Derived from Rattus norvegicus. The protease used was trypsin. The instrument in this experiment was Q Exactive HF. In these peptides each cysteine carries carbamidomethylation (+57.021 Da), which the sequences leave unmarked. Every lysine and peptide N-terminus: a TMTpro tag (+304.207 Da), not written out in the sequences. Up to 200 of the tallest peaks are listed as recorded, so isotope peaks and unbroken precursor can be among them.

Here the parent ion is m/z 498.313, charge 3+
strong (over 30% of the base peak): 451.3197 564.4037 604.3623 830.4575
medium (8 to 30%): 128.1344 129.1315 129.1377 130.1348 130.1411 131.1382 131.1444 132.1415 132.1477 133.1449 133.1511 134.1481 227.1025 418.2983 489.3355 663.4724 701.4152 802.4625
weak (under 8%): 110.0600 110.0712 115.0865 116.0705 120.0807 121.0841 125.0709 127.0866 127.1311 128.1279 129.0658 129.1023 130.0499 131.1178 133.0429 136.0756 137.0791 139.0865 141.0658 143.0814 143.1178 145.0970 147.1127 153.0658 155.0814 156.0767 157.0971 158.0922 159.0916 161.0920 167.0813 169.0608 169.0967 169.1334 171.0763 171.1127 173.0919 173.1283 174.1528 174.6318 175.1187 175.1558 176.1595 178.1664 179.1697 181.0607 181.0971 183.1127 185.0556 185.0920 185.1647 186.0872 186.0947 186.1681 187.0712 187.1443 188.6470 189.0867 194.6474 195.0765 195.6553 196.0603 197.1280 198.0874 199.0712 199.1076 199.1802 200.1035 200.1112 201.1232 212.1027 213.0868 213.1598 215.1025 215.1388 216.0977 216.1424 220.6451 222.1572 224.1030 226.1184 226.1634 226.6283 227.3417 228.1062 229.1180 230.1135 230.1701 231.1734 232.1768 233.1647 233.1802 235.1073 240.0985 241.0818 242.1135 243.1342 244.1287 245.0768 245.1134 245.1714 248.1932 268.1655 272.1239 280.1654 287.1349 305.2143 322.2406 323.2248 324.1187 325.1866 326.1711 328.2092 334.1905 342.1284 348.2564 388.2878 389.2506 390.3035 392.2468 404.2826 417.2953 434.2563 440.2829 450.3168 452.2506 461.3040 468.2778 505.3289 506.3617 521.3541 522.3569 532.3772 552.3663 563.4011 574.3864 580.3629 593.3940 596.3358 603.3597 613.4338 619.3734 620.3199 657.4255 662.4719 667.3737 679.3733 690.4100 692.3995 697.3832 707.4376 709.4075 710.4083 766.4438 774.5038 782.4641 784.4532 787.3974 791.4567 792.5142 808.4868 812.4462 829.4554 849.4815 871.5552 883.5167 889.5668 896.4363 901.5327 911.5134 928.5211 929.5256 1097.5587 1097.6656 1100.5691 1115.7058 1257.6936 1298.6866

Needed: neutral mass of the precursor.
1491.917 Da, obtained as 3 × (m/z − 1.00728).

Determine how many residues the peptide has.
Number of residues: 8.

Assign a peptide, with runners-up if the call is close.
LADPEVLK (confidence 0.99)

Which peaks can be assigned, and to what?
451.3197 is y1; 226.1634 is y1++; 564.4037 is y2; 663.4724 is y3; 792.5142 is y4; 889.5668 is y5; 418.2983 is b1; 489.3355 is b2; 604.3623 is b3; 701.4152 is b4; 830.4575 is b5; 929.5256 is b6; 774.5038 is y4-H2O; 871.5552 is y5-H2O; 812.4462 is b5-H2O; 911.5134 is b6-H2O; 390.3035 is a1; 802.4625 is a5; 901.5327 is a6; 185.0920 is internal DP-CO; 185.1647 is internal VL-CO; 187.0712 is internal AD; 199.1076 is internal PE-CO; 201.1232 is internal EV-CO; 213.0868 is internal DP; 213.1598 is internal VL; 227.1025 is internal PE; 229.1180 is internal EV; 324.1187 is internal DPE-H2O; 326.1711 is internal PEV; 342.1284 is internal DPE; 305.2143 is tag ion; 127.1311 is reporter ion; 128.1279 is reporter ion; 128.1344 is reporter ion; 129.1315 is reporter ion; 129.1377 is reporter ion; 130.1348 is reporter ion; 130.1411 is reporter ion; 131.1382 is reporter ion; 131.1444 is reporter ion; 132.1415 is reporter ion; 132.1477 is reporter ion; 133.1449 is reporter ion; 133.1511 is reporter ion; 134.1481 is reporter ion; 186.0947 is internal DP-CO 13C; 186.1681 is internal VL-CO 13C; 200.1112 is internal PE-CO 13C; 228.1062 is internal PE 13C

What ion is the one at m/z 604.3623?
That's b3 at m/z 604.3623, in other words the first 3 residues (LAD), charge 1+.

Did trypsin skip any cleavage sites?
No site was missed.